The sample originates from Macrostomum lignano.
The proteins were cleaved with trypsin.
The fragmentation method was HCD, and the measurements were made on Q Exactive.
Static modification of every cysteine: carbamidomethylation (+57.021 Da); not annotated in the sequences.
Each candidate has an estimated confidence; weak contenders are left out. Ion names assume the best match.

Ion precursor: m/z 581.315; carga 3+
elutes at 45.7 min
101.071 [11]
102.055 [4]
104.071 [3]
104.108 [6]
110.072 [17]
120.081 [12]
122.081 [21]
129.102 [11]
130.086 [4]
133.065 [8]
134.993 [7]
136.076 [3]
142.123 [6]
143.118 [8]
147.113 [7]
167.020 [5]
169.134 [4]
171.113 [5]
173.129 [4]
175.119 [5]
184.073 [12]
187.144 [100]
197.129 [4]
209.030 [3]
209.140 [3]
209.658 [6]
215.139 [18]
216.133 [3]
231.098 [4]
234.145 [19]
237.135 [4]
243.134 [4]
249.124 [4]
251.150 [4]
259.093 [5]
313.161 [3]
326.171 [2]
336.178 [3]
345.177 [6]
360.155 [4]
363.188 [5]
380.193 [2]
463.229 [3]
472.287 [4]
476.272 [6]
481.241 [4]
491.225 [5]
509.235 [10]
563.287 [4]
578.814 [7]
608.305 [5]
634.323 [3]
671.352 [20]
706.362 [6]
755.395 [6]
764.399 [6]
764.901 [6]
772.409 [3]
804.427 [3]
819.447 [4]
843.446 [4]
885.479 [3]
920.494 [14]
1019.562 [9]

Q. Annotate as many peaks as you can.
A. y1 +K = 147.113 | y2 +S = 234.145 | y3 +E = 363.188 | y4 +I = 476.272 | y6 +TE = 706.362 | y7 +I = 819.447 | y8 +T = 920.494 | y9 +V = 1019.562 | y10^2 +H = 578.814 | y13^2 +EEL = 764.399 | b2 +TI = 215.139 | y1-18 = 129.102 | y1-17 = 130.086 | y2-18 = 216.133 | y3-18 = 345.177 | y13-18^2 = 755.395 | b2-18 = 197.129 | b3-18 = 326.171 | b7-18 = 804.427 | a2 = 187.144 | internal HV-28 = 209.140 | internal TE = 231.098 | internal HV = 237.135 | internal IE = 243.134 | internal LH = 251.150 | internal EE = 259.093 | internal ELH = 380.193 | internal EELH = 509.235 | immonium E = 102.055 | immonium H = 110.072 | y13^2 13C = 764.901

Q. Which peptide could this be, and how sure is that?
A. TIEELHVTITEIESK 99%